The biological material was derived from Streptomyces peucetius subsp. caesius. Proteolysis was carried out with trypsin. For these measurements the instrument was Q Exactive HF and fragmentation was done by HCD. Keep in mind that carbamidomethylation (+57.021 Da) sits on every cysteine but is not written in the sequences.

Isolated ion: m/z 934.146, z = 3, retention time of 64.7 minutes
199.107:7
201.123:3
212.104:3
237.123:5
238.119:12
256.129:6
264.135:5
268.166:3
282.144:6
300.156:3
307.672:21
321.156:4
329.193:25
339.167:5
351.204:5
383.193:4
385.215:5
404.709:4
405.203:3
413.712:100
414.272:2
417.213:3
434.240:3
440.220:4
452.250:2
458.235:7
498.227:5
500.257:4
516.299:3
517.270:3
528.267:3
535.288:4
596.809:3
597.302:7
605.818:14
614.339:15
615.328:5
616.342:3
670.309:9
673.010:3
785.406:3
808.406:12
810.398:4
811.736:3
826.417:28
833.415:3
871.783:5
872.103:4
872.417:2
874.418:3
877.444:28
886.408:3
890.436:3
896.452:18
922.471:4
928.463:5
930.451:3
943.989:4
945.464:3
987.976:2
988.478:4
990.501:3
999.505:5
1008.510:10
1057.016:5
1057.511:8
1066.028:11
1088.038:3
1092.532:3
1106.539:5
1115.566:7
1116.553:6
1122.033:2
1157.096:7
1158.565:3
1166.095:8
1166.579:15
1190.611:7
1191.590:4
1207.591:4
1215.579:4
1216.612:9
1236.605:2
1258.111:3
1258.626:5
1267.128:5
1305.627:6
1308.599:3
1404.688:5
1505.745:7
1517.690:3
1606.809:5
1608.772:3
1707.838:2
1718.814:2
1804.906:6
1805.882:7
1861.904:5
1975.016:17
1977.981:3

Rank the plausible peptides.
  LGPTTTVDEALTYIDRLDPDREPGR (very strong)

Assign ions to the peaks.
ion	m/z
y(7) 2+	413.712
y(23) 3+	877.444
y(7)	826.417
y(3)	329.193
y(5) 2+	307.672
y(24) 3+	896.452
b(18)	1975.016
y(5)	614.339
y(10) 2+	605.818
y(7)-H2O	808.406
int GPT-H2O	238.119
y(18) 2+	1066.028
y(17) 2+	1008.510
y(21) 2+	1216.612
y(20) 2+	1166.095
y(18)-NH3 2+	1057.511
int PT	199.107
y(4)	458.235
y(19) 2+	1115.566
y(5)-NH3	597.302
int PTT-H2O	282.144
int GPT	256.129
y(22) 2+	1267.128
b(4)-H2O	351.204
y(17)-H2O 2+	999.505
y(18)-H2O 2+	1057.016
precursor-NH3 3+	928.463
y(19)-H2O 2+	1106.539
y(22)-NH3 2+	1258.626
int PDRE	498.227
y(21)-H2O 2+	1207.591
y(16) 2+	943.989
y(4)-H2O	440.220
y(7)-H2O 2+	404.709
y(10)-H2O 2+	596.809
int PTT	300.156
int TV	201.123
b(8)	785.406
b(3)	268.166
y(7)-NH3 2+	405.203
y(22)-H2O 2+	1258.111
b(22) 2+	1236.605
b(5)-H2O	452.250